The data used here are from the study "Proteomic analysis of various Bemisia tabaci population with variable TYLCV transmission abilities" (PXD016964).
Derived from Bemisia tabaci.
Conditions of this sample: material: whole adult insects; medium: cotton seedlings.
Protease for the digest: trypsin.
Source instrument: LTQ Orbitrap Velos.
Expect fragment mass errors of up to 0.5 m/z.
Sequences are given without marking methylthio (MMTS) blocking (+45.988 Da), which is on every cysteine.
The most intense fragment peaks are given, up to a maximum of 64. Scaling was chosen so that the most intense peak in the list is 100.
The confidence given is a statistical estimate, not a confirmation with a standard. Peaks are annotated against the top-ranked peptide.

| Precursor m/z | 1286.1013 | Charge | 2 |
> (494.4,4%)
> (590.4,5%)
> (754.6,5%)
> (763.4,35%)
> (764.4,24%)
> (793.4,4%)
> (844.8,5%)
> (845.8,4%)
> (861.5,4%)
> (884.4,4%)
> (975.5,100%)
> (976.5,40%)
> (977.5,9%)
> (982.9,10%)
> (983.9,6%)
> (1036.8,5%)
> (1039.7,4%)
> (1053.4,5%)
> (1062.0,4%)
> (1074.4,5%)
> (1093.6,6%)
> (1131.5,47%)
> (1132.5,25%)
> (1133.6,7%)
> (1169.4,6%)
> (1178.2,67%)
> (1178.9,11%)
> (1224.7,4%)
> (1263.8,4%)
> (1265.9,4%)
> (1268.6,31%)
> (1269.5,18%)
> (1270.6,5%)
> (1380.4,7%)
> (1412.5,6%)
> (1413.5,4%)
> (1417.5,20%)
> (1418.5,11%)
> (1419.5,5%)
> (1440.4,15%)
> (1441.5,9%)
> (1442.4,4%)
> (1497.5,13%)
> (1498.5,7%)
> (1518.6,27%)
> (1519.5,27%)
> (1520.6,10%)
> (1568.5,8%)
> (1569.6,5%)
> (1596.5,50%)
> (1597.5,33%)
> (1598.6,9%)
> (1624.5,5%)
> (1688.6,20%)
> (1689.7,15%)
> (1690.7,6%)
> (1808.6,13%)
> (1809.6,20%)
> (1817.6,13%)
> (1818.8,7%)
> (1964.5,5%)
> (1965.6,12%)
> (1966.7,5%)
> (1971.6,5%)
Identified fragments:
y7	763.4
y9	975.5
y10	1074.4
y11	1131.5
y12	1268.6
y13	1417.5
y14	1518.6
y16	1688.6
y16²⁺	844.8
y17	1817.6
y18²⁺	982.9
y21²⁺	1178.2
b9	1053.4
b12	1440.4
b13	1497.5
b14	1596.5
b16	1808.6
b17	1971.6
a12	1412.5
a14	1568.5
y9 isotope	976.5
y11 isotope	1132.5
y12 isotope	1269.5
y13 isotope	1418.5
b12 isotope	1441.5
b13 isotope	1498.5
y14 isotope	1519.5
b14 isotope	1597.5
y16 isotope	1689.7
y17 isotope	1818.8
Likeliest peptide: TDYNIFEGLTCHGVPDYVIVGGR
Confidence: confident, 99%
Alternatives: none
Mods: only the fixed ones; Calculated monoisotopic mass: 2570.1934 Da; Bond coverage: 12 of 22; From protein: dihydropyrimidinase (BEMITA_LOCUS10538, A0A9P0AHJ5); Protein positions: 439-461; Neutral mass: 2570.188 Da; Order taken from the database: T1-D2, Y3-I5, G8-L9, P15-D16, V18-R23